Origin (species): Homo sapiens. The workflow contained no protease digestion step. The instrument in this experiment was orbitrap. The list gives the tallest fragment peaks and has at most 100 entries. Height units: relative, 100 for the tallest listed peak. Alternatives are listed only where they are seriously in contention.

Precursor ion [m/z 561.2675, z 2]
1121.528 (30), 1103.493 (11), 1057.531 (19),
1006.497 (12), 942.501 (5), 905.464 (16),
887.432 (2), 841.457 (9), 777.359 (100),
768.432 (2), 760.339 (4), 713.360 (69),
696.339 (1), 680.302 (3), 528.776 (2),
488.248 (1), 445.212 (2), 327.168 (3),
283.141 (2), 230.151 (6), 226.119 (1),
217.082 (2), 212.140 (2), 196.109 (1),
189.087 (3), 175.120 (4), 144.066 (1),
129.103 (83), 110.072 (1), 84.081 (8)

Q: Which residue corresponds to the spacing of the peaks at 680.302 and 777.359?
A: The gap amounts to 97.057; the matching residue is proline (P) at residue mass 97.053.

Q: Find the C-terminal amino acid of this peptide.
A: R (arginine).

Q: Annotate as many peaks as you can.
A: [(175.120, "y1"), (680.302, "y5"), (777.359, "y6"), (905.464, "y7"), (1006.497, "y8"), (217.082, "b2"), (488.248, "y4-CH4SO"), (713.360, "y6-CH4SO"), (760.339, "y6-NH3"), (841.457, "y7-CH4SO"), (887.432, "y7-H2O"), (942.501, "y8-CH4SO"), (327.168, "b3-H2O"), (189.087, "a2"), (1121.528, "precursor"), (84.081, "immonium K-NH3")]

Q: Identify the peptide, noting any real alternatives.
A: DTKPQTM[+15.9949]ER
Confidence: 0.99

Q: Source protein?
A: ATP-binding cassette sub-family B member 6 (ABCB6, Q9NP58), residues 834 to 842.